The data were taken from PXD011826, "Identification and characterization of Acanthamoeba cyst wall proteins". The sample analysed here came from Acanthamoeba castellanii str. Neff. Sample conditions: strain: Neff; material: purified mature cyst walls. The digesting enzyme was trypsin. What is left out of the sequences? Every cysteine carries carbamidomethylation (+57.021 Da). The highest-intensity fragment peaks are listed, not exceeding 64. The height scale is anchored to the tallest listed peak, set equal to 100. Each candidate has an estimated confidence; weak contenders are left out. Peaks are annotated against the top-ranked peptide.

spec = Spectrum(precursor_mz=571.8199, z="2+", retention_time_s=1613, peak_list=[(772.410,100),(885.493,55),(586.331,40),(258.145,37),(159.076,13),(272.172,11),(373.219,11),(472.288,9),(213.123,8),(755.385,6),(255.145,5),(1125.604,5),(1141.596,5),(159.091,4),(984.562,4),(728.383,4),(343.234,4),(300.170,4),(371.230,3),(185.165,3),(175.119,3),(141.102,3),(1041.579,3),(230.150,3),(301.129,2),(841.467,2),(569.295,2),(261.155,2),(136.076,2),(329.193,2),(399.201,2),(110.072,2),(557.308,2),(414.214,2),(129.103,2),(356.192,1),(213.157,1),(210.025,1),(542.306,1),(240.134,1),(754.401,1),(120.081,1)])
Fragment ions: 159.076 -> b2 | 159.091 -> Imm-W | 175.119 -> y1 | 230.150 -> a3 | 240.134 -> b3-H2O | 255.145 -> y2-NH3 | 258.145 -> b3 | 272.172 -> y2 | 300.170 -> internal-IW | 301.129 -> internal-WN | 343.234 -> a4 | 356.192 -> y3-NH3 | 371.230 -> b4 | 373.219 -> y3 | 414.214 -> internal-IWN | 472.288 -> y4 | 557.308 -> b5 | 586.331 -> y5 | 754.401 -> y6-H2O | 755.385 -> y6-NH3 | 772.410 -> y6 | 885.493 -> y7 | 984.562 -> y8 | 1041.579 -> y9
Rank 1: TGVIWNVTPR
Match confidence: almost certain, 99%
Modifications: none
Chemical formula: C52H83N15O14
Precursor mass error: +0.7 ppm
Bonds covered: 9 of 9
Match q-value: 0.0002
From protein: Ribosomal protein L21e, putative (ACA1_191170, L8GEP4)
Measured neutral mass: 1141.625 Da
Residues whose order the peaks leave open: none